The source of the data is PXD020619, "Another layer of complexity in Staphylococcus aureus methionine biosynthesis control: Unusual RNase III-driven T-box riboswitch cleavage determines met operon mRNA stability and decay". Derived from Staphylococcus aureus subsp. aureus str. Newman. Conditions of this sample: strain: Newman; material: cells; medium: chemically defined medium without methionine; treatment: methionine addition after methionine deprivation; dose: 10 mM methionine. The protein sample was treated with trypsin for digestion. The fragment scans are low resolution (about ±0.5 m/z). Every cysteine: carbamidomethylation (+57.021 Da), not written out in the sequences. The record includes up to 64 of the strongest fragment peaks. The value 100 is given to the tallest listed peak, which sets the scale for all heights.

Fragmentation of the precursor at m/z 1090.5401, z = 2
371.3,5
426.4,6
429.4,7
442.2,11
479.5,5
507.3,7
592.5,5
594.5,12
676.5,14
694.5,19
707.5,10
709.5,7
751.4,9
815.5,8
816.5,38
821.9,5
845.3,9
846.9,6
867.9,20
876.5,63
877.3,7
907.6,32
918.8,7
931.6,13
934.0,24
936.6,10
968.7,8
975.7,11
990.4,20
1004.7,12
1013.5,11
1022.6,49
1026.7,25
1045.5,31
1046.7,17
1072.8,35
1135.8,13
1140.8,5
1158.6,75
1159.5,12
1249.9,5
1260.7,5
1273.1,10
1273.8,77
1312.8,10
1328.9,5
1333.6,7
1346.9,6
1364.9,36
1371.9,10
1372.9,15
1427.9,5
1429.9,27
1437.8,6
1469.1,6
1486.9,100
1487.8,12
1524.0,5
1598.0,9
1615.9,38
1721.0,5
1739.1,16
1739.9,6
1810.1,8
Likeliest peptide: ISIDK[Label:13C(6)15N(2)]EGGVDLNDCTLASEK[Label:13C(6)15N(2)]
Confidence in the match: near certain
Close rivals: -
Calculated monoisotopic mass: 2179.0649 Da; Precursor mass error: +0.3 ppm; Matched intensity: 70%; Cleavages seen: 13 of 19; Protein's organism: Staphylococcus aureus; Observed mass: 2179.066 Da; Residues the ladder does not order: I1-I3, C14-L16, S18-K20
Fragment assignments:
371.3: y3
429.4: b4
442.2: y4
676.5: b6-H2O
694.5: b6
751.4: b7
816.5: y7
876.5: y16^2
907.6: b9
931.6: y8
934.0: y17^2
1004.7: b10-H2O
1022.6: b10
1045.5: y9
1135.8: b11
1140.8: y10-H2O
1158.6: y10
1159.5: y10+i
1249.9: b12
1273.8: y11
1346.9: b13-H2O
1364.9: b13
1372.9: y12
1429.9: y13
1486.9: y14
1487.8: y14+i
1615.9: y15
1721.0: b16-H2O
1739.1: b16
1739.9: b16+i
1810.1: b17